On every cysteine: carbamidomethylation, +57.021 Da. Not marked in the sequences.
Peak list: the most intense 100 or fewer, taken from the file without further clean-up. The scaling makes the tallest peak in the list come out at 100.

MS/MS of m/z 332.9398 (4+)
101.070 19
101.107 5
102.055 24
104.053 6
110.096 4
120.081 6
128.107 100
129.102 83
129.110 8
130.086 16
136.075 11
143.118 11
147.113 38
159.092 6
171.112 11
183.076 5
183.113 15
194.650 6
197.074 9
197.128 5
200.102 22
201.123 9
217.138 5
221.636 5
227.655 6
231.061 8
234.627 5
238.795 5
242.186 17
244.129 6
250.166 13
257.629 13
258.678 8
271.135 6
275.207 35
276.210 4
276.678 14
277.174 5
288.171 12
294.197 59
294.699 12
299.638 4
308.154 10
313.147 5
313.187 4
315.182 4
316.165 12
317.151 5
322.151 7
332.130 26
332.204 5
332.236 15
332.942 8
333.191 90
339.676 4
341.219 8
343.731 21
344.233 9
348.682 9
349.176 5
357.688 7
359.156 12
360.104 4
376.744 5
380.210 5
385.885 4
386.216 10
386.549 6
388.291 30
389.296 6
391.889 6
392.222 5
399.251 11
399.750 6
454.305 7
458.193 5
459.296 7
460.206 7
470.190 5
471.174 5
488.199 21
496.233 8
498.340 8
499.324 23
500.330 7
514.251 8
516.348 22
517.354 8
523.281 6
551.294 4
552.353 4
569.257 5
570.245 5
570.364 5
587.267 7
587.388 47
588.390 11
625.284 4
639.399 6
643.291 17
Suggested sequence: (ac)-LKDDEVAQLKK, 99%
Modifications: acetylation on the N-terminus; Error: -3.5 ppm; Matched intensity: 66%; Bonds covered: 9 of 10; From protein: L-lactate dehydrogenase B chain (LDHB, P07195); Protein positions: 309-319; Species: Homo sapiens; Measured neutral mass: 1327.730 Da
Fragment matches:
m/z 128.11: a1
m/z 129.10: y1-H2O
m/z 294.20: y5++
m/z 587.39: y5
m/z 147.11: y1
m/z 275.21: y2
m/z 388.29: y3
m/z 102.06: imm(E)
m/z 499.32: y4-NH3
m/z 516.35: y4
m/z 200.10: internal AQ
m/z 343.73: y6++
m/z 488.20: internal KDDE
m/z 101.07: imm(Q)
m/z 643.29: b5
m/z 242.19: internal LK
m/z 130.09: y1-NH3
m/z 257.63: b4++
m/z 250.17: y4-NH3++
m/z 359.16: internal KDD
m/z 294.70: y5++ iso1
m/z 171.11: internal VA
m/z 143.12: internal VA-CO
m/z 588.39: y5 iso1
m/z 399.25: y7-H2O++
m/z 344.23: y6++ iso1
m/z 231.06: internal DD
m/z 129.11: a1 iso1
m/z 514.25: b4
m/z 258.68: y4++
m/z 498.34: y4-H2O
m/z 517.35: y4 iso1
m/z 332.94: p++++
m/z 496.23: b4-H2O
m/z 322.15: b5++
m/z 500.33: y4-NH3 iso1
m/z 523.28: y9++
m/z 389.30: y3 iso1
m/z 391.89: y10+++
m/z 399.75: y7-H2O++ iso1
m/z 194.65: y3++
m/z 244.13: internal KD
m/z 101.11: imm(K)
m/z 313.15: b5-H2O++
m/z 570.36: y5-NH3
m/z 392.22: y10+++ iso1
m/z 276.21: y2 iso1
m/z 360.10: internal DDE
m/z 313.19: internal AQL
m/z 625.28: b5-H2O

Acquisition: Material from Homo sapiens was analysed. The protein sample was treated with trypsin for digestion. Fragmentation was done with HCD.